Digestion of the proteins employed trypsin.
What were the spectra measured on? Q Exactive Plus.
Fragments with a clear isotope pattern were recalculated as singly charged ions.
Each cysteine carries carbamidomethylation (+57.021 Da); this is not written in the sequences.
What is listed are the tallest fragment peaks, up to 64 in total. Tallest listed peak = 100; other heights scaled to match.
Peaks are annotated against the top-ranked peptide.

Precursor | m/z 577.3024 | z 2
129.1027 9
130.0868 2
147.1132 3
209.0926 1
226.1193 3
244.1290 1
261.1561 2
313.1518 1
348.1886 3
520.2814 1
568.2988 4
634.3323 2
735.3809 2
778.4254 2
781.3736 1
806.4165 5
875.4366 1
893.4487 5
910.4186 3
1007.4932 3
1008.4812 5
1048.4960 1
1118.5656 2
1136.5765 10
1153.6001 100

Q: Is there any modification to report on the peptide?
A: No.

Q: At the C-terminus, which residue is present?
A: Lysine (K).

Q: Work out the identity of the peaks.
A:
129.10  y_1-H2O
130.09  y_1-NH3
147.11  y_1
244.13  y_2-NH3
261.16  y_2
348.19  y_3
568.30  precursor-H2O^2+
634.33  b_5
735.38  b_6
778.43  a_7
806.42  b_7
875.44  b_8-H2O
893.45  b_8
1007.49  b_9
1153.60  precursor

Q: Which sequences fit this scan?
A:
- RLSYNTASNK | 99%